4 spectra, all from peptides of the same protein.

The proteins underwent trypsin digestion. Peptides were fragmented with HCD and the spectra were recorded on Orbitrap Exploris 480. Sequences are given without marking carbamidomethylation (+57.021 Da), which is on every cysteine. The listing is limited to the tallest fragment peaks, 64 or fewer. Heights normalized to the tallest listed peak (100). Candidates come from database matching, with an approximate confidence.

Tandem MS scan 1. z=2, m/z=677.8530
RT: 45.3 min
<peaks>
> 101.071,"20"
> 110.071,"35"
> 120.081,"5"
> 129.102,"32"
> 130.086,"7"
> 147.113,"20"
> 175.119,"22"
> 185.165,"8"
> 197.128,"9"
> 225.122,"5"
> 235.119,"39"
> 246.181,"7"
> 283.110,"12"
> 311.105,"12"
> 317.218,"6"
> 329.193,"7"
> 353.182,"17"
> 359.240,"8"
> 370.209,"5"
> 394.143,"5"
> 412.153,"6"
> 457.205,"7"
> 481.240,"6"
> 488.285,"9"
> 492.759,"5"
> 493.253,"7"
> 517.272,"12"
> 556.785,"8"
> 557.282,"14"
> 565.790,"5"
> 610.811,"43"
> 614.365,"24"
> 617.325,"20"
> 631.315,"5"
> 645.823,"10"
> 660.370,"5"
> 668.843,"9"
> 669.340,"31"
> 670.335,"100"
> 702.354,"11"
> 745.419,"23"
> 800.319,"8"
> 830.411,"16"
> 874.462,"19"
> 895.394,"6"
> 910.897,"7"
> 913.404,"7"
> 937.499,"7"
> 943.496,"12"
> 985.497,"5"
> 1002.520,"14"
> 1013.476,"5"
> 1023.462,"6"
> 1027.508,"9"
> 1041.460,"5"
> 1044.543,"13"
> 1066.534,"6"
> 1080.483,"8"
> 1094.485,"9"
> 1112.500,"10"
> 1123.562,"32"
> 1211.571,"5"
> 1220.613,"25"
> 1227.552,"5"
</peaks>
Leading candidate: [Gln->pyro-Glu]-QIQQEKEEAIR
ID confidence: 99%
Ion assignments: y1 +R = 175.119; y3 +AI = 359.240; y4 +E = 488.285; y5 +E = 617.325; y6 +K = 745.419; y7 +E = 874.462; y8 +Q = 1002.520; y9²⁺ +Q = 565.790; b2 +[Gln->pyro-Glu]-QI = 225.122; b3 +Q = 353.182; b4 +Q = 481.240; y8-NH3 = 985.497; y8-H2O²⁺ = 492.759; y8-NH3²⁺ = 493.253; y9-H2O²⁺ = 556.785; y9-NH3²⁺ = 557.282; a2 = 197.128; parent-H2O²⁺ = 668.843; parent-NH3²⁺ = 669.340; int. IQQ = 370.209; Q immonium = 101.071

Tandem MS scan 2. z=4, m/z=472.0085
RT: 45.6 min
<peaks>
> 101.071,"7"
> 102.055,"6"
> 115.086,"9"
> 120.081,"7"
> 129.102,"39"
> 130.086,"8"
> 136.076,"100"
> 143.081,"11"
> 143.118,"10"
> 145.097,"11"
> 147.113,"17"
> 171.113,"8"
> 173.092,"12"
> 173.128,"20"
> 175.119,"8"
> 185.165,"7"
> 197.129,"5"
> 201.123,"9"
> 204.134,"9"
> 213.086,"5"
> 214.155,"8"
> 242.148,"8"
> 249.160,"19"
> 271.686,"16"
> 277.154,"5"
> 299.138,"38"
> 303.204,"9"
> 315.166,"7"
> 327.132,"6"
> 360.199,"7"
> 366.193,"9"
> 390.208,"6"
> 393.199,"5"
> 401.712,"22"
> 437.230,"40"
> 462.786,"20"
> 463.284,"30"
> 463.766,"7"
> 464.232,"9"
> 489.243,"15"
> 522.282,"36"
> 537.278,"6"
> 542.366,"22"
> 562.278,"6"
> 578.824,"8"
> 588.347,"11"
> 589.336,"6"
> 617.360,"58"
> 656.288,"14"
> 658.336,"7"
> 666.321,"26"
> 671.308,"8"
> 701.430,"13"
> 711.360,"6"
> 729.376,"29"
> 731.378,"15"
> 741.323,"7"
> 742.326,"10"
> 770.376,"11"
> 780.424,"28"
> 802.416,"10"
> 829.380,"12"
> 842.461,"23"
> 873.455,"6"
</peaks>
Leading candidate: LKAESEALVAAANKEQGR
ID confidence: 99%
Ion assignments: y1 +R = 175.119; y3 +QG = 360.199; y4 +E = 489.243; y6 +NK = 731.378; y6²⁺ = 366.193; y7 +A = 802.416; y7²⁺ = 401.712; y8 +A = 873.455; y8²⁺ = 437.230; y10²⁺ +VA = 522.282; y11²⁺ +L = 578.824; b6 = 658.336; b7 +A = 729.376; b8 +L = 842.461; y7-NH3²⁺ = 393.199; y9-NH3²⁺ = 464.232; b7-H2O = 711.360; int. VAA = 242.148; Q immonium = 101.071; E immonium = 102.055

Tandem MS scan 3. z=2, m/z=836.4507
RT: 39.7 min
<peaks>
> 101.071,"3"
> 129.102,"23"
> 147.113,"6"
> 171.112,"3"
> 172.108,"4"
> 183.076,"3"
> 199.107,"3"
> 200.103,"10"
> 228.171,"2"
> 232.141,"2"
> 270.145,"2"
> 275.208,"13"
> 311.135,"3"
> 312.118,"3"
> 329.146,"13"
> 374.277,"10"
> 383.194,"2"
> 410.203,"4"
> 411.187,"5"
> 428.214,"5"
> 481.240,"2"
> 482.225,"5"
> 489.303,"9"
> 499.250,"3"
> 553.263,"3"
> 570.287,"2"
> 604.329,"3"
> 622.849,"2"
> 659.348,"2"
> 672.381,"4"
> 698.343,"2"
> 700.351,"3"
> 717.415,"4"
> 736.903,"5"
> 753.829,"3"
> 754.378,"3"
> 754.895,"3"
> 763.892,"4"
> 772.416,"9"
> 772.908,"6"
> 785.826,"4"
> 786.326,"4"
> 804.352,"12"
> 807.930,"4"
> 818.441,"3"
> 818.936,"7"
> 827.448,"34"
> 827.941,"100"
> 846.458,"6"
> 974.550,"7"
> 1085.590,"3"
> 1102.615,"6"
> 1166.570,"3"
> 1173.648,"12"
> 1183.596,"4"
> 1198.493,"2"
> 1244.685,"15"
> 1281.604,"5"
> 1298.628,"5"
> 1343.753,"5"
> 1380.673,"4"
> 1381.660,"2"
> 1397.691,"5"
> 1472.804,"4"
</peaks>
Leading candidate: QAEVAAQKELDDVKK
ID confidence: 99%
Ion assignments: y1 +K = 147.113; y2 +K = 275.208; y3 +V = 374.277; y4 +D = 489.303; y5 +D = 604.329; y6 +L = 717.415; y7 +E = 846.458; y8 +K = 974.550; y9 +Q = 1102.615; y10 +A = 1173.648; y11 +A = 1244.685; y11²⁺ = 622.849; y12 +V = 1343.753; y12²⁺ = 672.381; y13 +E = 1472.804; y13²⁺ = 736.903; y14²⁺ +A = 772.416; b2 +QA = 200.103; b3 +E = 329.146; b4 +V = 428.214; b5 +A = 499.250; b6 +A = 570.287; b7 +Q = 698.343; b11 = 1183.596; b12 +D = 1298.628; b13 +V = 1397.691; y1-H2O = 129.102; y9-NH3 = 1085.590; b2-NH3 = 183.076; b3-H2O = 311.135; b3-NH3 = 312.118; b4-H2O = 410.203; b4-NH3 = 411.187; b5-H2O = 481.240; b5-NH3 = 482.225; b6-NH3 = 553.263; b11-NH3 = 1166.570; b12-NH3 = 1281.604; b13-NH3 = 1380.673; a1 = 101.071; a2 = 172.108; parent-H2O²⁺ = 827.448; parent-NH3²⁺ = 827.941; int. VA = 171.112; int. VK = 228.171

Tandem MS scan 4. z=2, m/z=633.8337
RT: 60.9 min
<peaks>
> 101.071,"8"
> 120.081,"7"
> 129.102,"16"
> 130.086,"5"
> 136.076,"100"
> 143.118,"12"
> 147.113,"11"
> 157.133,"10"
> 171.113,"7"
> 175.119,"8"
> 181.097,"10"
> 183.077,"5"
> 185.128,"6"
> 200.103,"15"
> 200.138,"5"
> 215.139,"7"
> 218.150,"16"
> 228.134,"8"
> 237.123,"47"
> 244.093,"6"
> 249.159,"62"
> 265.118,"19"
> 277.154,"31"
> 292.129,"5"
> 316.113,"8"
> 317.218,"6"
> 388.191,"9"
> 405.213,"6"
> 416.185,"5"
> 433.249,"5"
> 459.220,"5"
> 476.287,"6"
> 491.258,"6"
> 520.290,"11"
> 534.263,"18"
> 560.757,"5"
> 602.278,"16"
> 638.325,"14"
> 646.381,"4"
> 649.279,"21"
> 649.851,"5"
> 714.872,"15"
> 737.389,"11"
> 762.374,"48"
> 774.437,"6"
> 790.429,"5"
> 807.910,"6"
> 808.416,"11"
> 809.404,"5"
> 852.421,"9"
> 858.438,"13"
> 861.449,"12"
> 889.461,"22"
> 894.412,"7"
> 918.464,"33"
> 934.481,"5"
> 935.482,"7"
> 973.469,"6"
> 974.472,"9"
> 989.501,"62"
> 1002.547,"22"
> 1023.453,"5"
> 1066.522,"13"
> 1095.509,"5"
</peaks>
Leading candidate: TYIDQSLEVAK
ID confidence: 99%
Ion assignments: y1 +K = 147.113; y2 +A = 218.150; y3 +V = 317.218; y6 +SLE = 646.381; y7 +Q = 774.437; y8 +D = 889.461; y9 +I = 1002.547; b2 +TY = 265.118; y1-H2O = 129.102; y1-NH3 = 130.086; y2-H2O = 200.138; a2 = 237.123; Q immonium = 101.071; Y immonium = 136.076
Probable co-eluting peptide: YLAGVLDSNASR [z=2] - y1 = 175.119; b2 = 277.154; b4 = 405.213; y5 = 534.263; y7 = 762.374; y9 = 918.464; y10 = 989.501

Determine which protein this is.
ATP synthase subunit b (atpF, A0A139LI99, Bacteroides intestinalis).

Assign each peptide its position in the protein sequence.
TYIDQSLEVAK (42-52), LKAESEALVAAANKEQGR (61-78), QAEVAAQKELDDVKK (97-111), QIQQEKEEAIR (112-122).

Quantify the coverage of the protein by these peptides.
55 of its 168 residues (33%).